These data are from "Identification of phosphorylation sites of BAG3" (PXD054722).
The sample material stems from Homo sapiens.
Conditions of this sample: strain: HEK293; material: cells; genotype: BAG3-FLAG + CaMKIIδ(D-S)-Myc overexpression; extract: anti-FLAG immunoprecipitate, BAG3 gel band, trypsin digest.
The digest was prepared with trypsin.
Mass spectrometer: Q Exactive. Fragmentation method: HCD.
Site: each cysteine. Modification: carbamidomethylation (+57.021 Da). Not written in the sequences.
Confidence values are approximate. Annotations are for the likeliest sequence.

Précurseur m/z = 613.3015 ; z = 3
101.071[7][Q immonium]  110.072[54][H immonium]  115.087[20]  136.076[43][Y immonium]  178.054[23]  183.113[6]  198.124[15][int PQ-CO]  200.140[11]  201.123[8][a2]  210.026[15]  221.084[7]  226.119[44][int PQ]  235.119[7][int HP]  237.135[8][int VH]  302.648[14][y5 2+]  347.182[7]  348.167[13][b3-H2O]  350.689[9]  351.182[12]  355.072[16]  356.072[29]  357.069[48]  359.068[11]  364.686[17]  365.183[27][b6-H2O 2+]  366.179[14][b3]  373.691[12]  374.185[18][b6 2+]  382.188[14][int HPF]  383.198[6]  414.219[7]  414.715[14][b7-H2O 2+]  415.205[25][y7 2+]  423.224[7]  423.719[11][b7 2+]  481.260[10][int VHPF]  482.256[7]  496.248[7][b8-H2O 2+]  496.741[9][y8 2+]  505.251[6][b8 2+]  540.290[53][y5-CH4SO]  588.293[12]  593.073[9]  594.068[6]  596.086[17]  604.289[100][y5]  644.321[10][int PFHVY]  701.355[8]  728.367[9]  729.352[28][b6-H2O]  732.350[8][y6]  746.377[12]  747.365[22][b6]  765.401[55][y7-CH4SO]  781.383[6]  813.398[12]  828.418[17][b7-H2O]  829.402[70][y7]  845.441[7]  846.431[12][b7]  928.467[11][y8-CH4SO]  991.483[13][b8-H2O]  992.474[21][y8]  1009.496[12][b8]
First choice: Q(+0.98)VHPFHVYPQPGM(+15.99)QR
Posterior probability: 0.85
PTMs: deamidation on Q1 and oxidation on M13
Calculated monoisotopic mass: 1836.8730 Da
Error: +5.3 ppm
Bonds covered: 6 of 14
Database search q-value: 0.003
From protein: BAG family molecular chaperone regulator 3 (BAG3, O95817)
Position in protein: 107-121
Order not shown by the fragments: Q1-H3, P4-H6, P11-R15